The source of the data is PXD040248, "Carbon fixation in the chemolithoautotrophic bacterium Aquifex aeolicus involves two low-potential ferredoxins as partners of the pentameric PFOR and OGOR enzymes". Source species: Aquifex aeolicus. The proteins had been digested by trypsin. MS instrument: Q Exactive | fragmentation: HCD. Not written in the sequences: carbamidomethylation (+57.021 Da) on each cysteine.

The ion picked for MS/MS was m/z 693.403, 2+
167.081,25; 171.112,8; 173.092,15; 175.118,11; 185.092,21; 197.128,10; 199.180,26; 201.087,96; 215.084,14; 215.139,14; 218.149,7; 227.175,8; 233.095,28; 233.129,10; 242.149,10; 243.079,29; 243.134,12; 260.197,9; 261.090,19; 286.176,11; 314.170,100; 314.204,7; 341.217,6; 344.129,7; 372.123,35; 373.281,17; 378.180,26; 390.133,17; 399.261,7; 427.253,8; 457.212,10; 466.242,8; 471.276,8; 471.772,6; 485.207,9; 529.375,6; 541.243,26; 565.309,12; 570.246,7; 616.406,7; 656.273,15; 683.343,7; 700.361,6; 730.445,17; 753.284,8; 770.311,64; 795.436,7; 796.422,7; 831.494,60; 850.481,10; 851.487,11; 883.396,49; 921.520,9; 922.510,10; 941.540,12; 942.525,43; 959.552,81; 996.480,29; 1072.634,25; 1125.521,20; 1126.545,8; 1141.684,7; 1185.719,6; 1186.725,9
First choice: AELIQTNSGVLIK
Conf.: secure
Alternative assignments: none
Elemental formula: C61H108N16O20; Monoisotopic mass: 1384.7926 Da; Cleavages seen: 9 of 12; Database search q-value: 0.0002; From protein: Superoxide dismutase [Cu-Zn] 1 (sodC1, O67149); Position in protein: 38-50; Precursor neutral mass: 1384.791 Da; Order not shown by the fragments: A1-E2, G9-V10, I12-K13
Fragment ions:
y2 +IK: 260.197
y3 +L: 373.281
y5 +GV: 529.375
y6 +S: 616.406
y7 +N: 730.445
y8 +T: 831.494
y9 +Q: 959.552
y10 +I: 1072.634
y11 +L: 1185.719
b2 +AE: 201.087
b3 +L: 314.170
b4 +I: 427.253
y9-H2O: 941.540
y9-NH3: 942.525
y9-H2O++: 471.276
a2: 173.092
a3: 286.176
a4: 399.261
internal LI-CO: 199.180
internal EL-CO: 215.139
internal LI: 227.175
internal IQ: 242.149
internal EL: 243.134
y11 13C: 1186.725
Looks chimeric with: EMELLNDYCAK, charge 2, m/z 693.31; its peaks: y2 218.149, b2 261.090, y3 378.180, b3 390.133, y4 541.243, y5 656.273, y6 770.311, y7 883.396, y8 996.480, y9 1125.521